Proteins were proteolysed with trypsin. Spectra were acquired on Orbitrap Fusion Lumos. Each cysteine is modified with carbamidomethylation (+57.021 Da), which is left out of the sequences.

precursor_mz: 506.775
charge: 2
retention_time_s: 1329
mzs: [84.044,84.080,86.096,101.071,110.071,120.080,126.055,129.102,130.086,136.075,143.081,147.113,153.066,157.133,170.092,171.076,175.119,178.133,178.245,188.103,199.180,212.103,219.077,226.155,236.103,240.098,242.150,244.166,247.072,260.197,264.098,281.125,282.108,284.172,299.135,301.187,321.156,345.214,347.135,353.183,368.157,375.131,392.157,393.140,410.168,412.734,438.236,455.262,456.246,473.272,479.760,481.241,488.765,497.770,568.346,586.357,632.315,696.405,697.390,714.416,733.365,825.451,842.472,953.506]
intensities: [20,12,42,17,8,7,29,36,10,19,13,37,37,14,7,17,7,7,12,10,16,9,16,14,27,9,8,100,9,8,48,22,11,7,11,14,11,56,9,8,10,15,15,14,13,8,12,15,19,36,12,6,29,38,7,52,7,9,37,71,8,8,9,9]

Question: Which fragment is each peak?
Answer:
y1: 147.11
y2: 244.17
y3: 345.21
y4: 473.27
y5: 586.36
y6: 714.42
y7: 842.47
b1: 171.08
b2: 299.14
y1-H2O: 129.10
y1-NH3: 130.09
y2-H2O: 226.16
y4-H2O: 455.26
y4-NH3: 456.25
y5-H2O: 568.35
y6-H2O: 696.41
y6-NH3: 697.39
y7-NH3: 825.45
y7-H2O++: 412.73
b2-H2O: 281.13
b2-NH3: 282.11
b3-NH3: 410.17
a1: 143.08
p-H2O++: 497.77
internal-QI: 242.15
Imm-Q-NH3: 84.04
Imm-K-NH3: 84.08
Imm-L/I: 86.10
Imm-Q: 101.07

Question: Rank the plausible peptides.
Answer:
* (ac)-QQQIQTPK | 0.85
* anything else | 0.15

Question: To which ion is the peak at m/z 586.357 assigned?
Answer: The signal at m/z 586.357 is annotated y5: the last 5 residues (IQTPK), charge 1+.